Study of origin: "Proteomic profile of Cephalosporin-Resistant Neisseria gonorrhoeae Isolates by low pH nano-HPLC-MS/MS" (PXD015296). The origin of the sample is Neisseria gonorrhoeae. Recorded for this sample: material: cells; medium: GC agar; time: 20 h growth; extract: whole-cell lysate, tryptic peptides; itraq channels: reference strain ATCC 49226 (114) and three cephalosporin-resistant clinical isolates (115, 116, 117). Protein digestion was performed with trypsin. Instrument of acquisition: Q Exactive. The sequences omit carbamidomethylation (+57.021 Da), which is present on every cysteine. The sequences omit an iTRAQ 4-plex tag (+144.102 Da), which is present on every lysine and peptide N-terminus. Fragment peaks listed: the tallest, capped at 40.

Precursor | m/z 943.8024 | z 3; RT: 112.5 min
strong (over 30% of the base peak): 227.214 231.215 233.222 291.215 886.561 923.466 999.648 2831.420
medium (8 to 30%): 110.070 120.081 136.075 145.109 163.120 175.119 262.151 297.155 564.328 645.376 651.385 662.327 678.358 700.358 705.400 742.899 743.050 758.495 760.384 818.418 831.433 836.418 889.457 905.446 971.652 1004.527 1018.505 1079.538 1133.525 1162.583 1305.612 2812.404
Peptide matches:
#1 ELSGFTGSVGTFVVTANEAGVWVDSR	probable
Modified residues: only the fixed ones | Calculated mass: 2828.4103 Da | Precursor mass error: -8.8 ppm | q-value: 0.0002 | Order taken from the database: E1-F5, T6-G7, V9-G10, T11-N17, G20-V21, W22-D24
Fragment assignments: 120.081 [immonium F], 145.109 [intact tag], 175.119 [y(1)], 262.151 [y(2)], 662.327 [y(5)], 678.358 [b(5)], 818.418 [y(7)], 836.418 [b(7)], 889.457 [y(8)], 905.446 [b(8)-18], 923.466 [b(8)], 1004.527 [b(9)-18], 1018.505 [y(9)], 1079.538 [b(10)], 1162.583 [b(11)-18]